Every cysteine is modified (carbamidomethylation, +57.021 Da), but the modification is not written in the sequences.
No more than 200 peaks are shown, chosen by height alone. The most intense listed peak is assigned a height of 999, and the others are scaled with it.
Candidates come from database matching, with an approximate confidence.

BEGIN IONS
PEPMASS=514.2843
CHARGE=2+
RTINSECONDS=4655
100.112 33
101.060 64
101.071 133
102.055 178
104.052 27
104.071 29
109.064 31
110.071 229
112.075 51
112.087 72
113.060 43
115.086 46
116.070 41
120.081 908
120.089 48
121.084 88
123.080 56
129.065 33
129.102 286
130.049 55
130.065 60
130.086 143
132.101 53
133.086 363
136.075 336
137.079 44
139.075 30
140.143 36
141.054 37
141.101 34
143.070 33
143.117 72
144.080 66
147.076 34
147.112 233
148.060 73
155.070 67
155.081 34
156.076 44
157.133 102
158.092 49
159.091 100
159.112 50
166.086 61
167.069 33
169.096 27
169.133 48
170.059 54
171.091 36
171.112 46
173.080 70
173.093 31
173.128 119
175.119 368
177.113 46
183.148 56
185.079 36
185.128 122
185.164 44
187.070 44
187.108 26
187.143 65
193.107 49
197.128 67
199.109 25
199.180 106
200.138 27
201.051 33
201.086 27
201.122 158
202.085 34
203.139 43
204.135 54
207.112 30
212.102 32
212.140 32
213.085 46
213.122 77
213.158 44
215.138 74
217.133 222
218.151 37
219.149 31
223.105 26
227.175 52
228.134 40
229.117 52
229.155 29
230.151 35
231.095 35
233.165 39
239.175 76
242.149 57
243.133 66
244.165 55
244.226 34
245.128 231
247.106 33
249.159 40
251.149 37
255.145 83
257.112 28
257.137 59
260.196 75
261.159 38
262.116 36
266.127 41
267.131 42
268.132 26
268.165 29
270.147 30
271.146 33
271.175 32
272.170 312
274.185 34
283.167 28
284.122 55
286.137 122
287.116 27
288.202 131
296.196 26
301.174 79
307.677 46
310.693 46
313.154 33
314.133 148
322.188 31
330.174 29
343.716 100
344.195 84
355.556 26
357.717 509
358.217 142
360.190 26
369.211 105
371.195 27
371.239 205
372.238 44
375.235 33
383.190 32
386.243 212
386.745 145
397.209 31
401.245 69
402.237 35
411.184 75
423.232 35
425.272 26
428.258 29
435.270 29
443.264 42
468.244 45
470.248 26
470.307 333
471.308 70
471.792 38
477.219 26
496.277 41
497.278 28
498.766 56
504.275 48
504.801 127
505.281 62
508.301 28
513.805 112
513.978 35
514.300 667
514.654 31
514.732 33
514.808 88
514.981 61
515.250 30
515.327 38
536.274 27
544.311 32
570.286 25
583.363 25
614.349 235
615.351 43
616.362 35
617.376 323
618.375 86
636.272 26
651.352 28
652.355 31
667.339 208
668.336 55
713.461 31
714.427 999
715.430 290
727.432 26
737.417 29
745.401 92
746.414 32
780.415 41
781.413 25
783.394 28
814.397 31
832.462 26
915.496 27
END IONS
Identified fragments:
112.087	R-NH3 immonium
120.081	F immonium
121.084	F immonium isotope
158.092	y1-NH3
175.119	y1
201.051	b2
255.145	y2-NH3
272.170	y2
286.137	a3
296.196	VVP internal
314.133	b3
344.195	PFV internal
357.717	y6^2
358.217	y6^2 isotope
371.239	y3
372.238	y3 isotope
383.190	a4
411.184	b4
443.264	PFVV internal
470.307	y4
471.308	y4 isotope
617.376	y5
618.375	y5 isotope
714.427	y6
715.430	y6 isotope
Hits:
* [Formyl]-GDLPFVVPR [85%]
* other [15%]
Chemical formula: C48H74N12O13
Cleavages seen: 7 of 8
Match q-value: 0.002
Neutral mass: 1026.554 Da
Order taken from the database: G1-D2

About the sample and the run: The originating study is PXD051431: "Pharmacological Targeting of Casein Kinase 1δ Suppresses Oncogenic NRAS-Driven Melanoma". Sampled organism(s): Homo sapiens. Experimental condition: material: cells; treatment: bait: FLAG-S-USP46; extract: tandem affinity purification (anti-FLAG then S-protein). Proteolysis: trypsin. The measurements used Q Exactive as the mass spectrometer and HCD for fragmentation.